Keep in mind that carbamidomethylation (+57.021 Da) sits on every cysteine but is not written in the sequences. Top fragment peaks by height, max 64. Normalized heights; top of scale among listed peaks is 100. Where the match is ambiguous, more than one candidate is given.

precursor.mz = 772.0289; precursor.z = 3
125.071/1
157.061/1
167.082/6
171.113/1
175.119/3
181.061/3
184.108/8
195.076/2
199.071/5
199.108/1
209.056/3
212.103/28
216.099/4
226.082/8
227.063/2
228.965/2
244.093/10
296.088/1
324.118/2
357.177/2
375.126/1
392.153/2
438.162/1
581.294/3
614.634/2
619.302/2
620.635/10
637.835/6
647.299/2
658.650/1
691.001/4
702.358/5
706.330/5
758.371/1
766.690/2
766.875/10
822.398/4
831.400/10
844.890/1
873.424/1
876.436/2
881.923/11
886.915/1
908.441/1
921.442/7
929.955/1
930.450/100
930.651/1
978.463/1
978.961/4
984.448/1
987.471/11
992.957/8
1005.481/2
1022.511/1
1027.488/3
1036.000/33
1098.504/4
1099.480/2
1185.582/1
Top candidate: ENPNPTEEEIREGISGNLCR (0.99)
Mods: only the fixed ones
Precursor error: -0.3 ppm
Bonds covered: 14 of 19
Observed mass: 2313.065 Da
Marked peaks: 171.113 = internal GI | 175.119 = y1 | 184.108 = internal NP-CO | 199.108 = internal PT | 212.103 = internal NP | 216.099 = a2 | 226.082 = b2-H2O | 227.063 = b2-NH3 | 244.093 = b2 | 324.118 = b3-NH3 | 438.162 = b4-NH3 | 581.294 = y10++ | 619.302 = y5 | 637.835 = y11++ | 658.650 = y17+++ | 691.001 = y18+++ | 702.358 = y12++ | 706.330 = y6 | 758.371 = y13-NH3++ | 766.875 = y13++ | 822.398 = y14-H2O++ | 831.400 = y14++ | 876.436 = y8 | 881.923 = y15++ | 921.442 = y16-H2O++ | 930.450 = y16++ | 978.463 = y17-H2O++ | 978.961 = y17-NH3++ | 987.471 = y17++ | 1005.481 = y9 | 1027.488 = y18-NH3++ | 1036.000 = y18++

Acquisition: The protein sample was treated with trypsin for digestion. Instrument used: Orbitrap Exploris 480. Fragmentation used: HCD.